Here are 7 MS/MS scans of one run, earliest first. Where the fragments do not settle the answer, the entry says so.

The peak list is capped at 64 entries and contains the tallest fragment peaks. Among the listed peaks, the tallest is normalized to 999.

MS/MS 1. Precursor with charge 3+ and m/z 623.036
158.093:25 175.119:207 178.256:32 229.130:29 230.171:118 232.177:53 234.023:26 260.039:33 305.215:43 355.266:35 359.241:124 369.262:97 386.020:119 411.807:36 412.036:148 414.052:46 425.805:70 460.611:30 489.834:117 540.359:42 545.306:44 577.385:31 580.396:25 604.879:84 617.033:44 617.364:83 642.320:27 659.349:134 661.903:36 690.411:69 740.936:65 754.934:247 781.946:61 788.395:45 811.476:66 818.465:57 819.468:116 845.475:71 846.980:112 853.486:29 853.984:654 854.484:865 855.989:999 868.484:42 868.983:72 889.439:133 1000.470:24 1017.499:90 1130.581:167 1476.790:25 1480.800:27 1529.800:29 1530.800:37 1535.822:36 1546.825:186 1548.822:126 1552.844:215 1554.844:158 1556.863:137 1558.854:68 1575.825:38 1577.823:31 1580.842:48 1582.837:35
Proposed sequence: [TMTpro]-K[TMTpro]LQTENGELAR
Confidence: 99%
Peaks accounted for:
  158.093 y1-NH3
  175.119 y1
  229.130 y2-NH3
  305.215 tag ion
  359.241 y3
  369.262 b1 2+
  425.805 b2 2+
  489.834 b3 2+
  540.359 b4 2+
  545.306 y5
  604.879 b5 2+
  617.033 precursor-H2O 3+
  617.364 precursor-NH3 3+
  642.320 y6-NH3
  659.349 y6
  661.903 b6 2+
  690.411 b7 2+
  754.934 b8 2+
  788.395 y7
  811.476 b9 2+
  889.439 y8
  1000.470 y9-NH3
  1017.499 y9
  1130.581 y10

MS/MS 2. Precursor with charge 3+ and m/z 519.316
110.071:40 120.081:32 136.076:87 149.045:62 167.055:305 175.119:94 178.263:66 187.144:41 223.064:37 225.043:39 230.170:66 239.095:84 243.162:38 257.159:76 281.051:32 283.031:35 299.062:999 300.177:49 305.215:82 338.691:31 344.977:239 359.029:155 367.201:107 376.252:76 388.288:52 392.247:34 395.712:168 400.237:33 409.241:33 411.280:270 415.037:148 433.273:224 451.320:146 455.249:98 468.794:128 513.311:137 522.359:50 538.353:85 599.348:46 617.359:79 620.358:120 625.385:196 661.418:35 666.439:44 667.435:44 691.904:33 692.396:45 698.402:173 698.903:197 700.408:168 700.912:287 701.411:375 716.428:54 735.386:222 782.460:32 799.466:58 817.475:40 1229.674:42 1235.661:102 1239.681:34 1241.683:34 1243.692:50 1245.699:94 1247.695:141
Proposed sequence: [TMTpro]-QPSVTISSK[TMTpro] with an M+1 precursor
Confidence: 90%
Peaks accounted for:
  305.215 tag ion
  433.273 b1
  451.320 y1
  513.311 y7 2+
  538.353 y2
  599.348 b3-H2O
  617.359 b3
  625.385 y3
  716.428 b4
  799.466 b5-H2O
  817.475 b5

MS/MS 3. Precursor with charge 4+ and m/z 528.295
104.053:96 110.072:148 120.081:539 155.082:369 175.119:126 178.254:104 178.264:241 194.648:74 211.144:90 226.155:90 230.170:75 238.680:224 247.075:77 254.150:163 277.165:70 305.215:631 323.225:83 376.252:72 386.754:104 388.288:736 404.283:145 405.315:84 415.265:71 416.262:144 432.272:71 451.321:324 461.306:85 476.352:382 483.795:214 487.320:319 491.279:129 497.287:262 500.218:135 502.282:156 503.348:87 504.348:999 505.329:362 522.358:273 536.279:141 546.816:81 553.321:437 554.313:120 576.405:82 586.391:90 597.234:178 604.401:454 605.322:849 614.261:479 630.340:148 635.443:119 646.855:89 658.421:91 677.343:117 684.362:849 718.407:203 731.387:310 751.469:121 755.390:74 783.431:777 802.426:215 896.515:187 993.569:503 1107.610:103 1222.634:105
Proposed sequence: K[TMTpro]APGVMDNPLVMHQLR
Confidence: 80%
Alternative assignments: [TMTpro]-KAPGVMDNPLVMHQLR (15%)
Too few site-determining ions to place the modification firmly.
Peaks accounted for for the leading candidate:
  104.053 imm M
  110.072 imm H
  155.082 PG internal
  175.119 y1
  211.144 PL internal
  247.075 MD internal
  254.150 PGV internal
  277.165 y4 2+
  305.215 tag ion
  405.315 a1
  416.262 y3
  476.352 a2
  487.320 b2-NH3
  497.287 y8 2+
  500.218 PGVMD internal
  502.282 b7 2+
  504.348 b2
  536.279 y14 3+
  553.321 y4
  554.313 y9 2+
  614.261 PGVMDN internal
  658.421 b4
  677.343 y11 2+
  684.362 y5
  755.390 y13 2+
  783.431 y6
  896.515 y7
  993.569 y8
  1107.610 y9
  1222.634 y10

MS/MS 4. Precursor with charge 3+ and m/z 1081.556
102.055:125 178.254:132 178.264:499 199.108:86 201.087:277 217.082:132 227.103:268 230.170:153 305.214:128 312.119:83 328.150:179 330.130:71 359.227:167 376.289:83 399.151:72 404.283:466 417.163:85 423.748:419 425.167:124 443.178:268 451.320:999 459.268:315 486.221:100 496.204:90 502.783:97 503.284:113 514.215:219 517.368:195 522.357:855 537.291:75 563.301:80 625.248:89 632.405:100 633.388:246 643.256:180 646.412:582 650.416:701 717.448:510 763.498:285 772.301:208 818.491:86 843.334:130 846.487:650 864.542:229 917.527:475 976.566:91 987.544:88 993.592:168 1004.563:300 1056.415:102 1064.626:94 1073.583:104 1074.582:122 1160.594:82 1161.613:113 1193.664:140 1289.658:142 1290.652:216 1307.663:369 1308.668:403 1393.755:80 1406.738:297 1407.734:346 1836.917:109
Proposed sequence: [TMTpro]-VLEAEASSSEVPETDAEEAETLQAK[TMTpro] with an M+1 precursor
Confidence: 99%
Peaks accounted for:
  102.055 imm E
  199.108 PE-CO internal
  201.087 EA internal
  217.082 SE internal
  227.103 PE internal
  305.214 tag ion
  312.119 EAE-H2O internal
  328.150 PET internal
  330.130 EAE internal
  376.289 a1
  404.283 b1
  417.163 ETDA internal
  443.178 PETD internal
  451.320 y1
  514.215 PETDA internal
  517.368 b2
  522.357 y2
  632.405 y3-H2O
  633.388 y3-NH3
  643.256 PETDAE internal
  646.412 b3
  650.416 y3
  717.448 b4
  763.498 y4
  818.491 a5
  846.487 b5
  864.542 y5
  917.527 b6
  976.566 y6-NH3
  993.592 y6
  1004.563 b7
  1064.626 y7
  1073.583 b8-H2O
  1074.582 b8-H2O 13C
  1193.664 y8
  1289.658 b10-H2O
  1290.652 b10-H2O 13C
  1307.663 b10
  1308.668 b10 13C
  1393.755 y10
  1406.738 b11
  1407.734 b11 13C

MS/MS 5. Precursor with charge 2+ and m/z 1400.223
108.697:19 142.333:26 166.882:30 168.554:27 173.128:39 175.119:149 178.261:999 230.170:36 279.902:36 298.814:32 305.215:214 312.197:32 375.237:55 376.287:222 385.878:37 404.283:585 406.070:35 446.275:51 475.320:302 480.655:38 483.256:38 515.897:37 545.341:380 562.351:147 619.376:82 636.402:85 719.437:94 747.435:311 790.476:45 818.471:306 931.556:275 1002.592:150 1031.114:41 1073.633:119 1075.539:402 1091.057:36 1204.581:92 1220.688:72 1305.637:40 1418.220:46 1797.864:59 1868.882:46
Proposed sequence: [TMTpro]-VASGQALAAFC[Carbamidomethyl]LTEPSSGSDVASIR with an M+1 precursor
Confidence: 99%
Peaks accounted for:
  175.119 y1
  305.215 tag ion
  375.237 y3
  376.287 a1
  404.283 b1
  446.275 y4
  475.320 b2
  545.341 y5
  562.351 b3
  619.376 b4
  719.437 a5
  747.435 b5
  790.476 a6
  818.471 b6
  931.556 b7
  1002.592 b8
  1073.633 b9
  1075.539 y11
  1204.581 y12
  1220.688 b10
  1305.637 y13

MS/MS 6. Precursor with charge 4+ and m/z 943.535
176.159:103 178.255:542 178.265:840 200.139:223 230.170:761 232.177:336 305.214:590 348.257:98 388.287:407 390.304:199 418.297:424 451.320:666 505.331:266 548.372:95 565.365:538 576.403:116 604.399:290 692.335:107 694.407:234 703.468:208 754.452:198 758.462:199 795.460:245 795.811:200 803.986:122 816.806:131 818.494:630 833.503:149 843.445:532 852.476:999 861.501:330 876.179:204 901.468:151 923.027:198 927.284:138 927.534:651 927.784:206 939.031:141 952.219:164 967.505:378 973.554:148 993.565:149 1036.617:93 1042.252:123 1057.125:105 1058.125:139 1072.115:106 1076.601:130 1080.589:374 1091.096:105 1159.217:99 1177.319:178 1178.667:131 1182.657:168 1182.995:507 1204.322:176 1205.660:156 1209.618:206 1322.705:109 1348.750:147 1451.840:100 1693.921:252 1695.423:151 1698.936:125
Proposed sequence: [TMTpro]-LSVVDQEK[TMTpro]VDK[TMTpro]FM[Oxidation]IELDGTENK[TMTpro] with an M+1 precursor
Confidence: 99%
Peaks accounted for:
  305.214 tag ion
  390.304 a1
  418.297 b1
  451.320 y1
  505.331 b2
  565.365 y2
  576.403 a3
  604.399 b3
  694.407 y3
  703.468 b4
  754.452 b8 2+
  795.460 y4
  803.986 b9 2+
  816.806 b13 3+
  818.494 b5
  852.476 y5
  861.501 b10 2+
  927.284 precursor-CH4SO 4+
  927.534 precursor-CH4SO 4+ 13C
  927.784 precursor-CH4SO 4+ 13C2
  939.031 precursor-NH3 4+
  967.505 y6
  973.554 b17 3+
  1080.589 y7
  1209.618 y8
  1322.705 y9

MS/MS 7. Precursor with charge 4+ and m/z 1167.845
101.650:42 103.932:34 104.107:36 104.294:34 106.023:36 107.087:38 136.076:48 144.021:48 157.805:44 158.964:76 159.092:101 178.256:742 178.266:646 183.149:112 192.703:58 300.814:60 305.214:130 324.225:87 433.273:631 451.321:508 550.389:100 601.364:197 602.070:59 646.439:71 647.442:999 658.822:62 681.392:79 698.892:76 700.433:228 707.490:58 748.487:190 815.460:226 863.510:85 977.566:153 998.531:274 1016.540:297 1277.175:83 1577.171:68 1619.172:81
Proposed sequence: [TMTpro]-QPAVDGGSPILGYFIDK[TMTpro]C[Carbamidomethyl]EVGTDTWSQC[Carbamidomethyl]NDTPVK[TMTpro] with an M+1 precursor
Confidence: 65%
Alternative assignments: [TMTpro]-QPAVDGGSPILGYFIDK[TMTpro]C[Carbamidomethyl]EVGTDTWSQC[Carbamidomethyl]N[Deamidated]DTPVK[TMTpro] (15%); [TMTpro]-QPAVDGGSPILGYFIDK[TMTpro]C[Carbamidomethyl]EVGTDTWSQ[Deamidated]C[Carbamidomethyl]NDTPVK[TMTpro] (10%)
The 1 Da shift has two readings: isotope or deamidation.
Peaks accounted for for the leading candidate:
  136.076 imm Y
  159.092 imm W
  305.214 tag ion
  324.225 y3 2+
  433.273 b1
  451.321 y1
  550.389 y2
  601.364 b3
  647.442 y3
  700.433 b4
  748.487 y4
  815.460 b5
  863.510 y5
  977.566 y6
  998.531 b8-H2O
  1016.540 b8

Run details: The sample under study is from Mus musculus. Sample conditions: material: heart. The proteins were cleaved with trypsin. The measurements used Orbitrap Fusion Lumos as the mass spectrometer and HCD for fragmentation.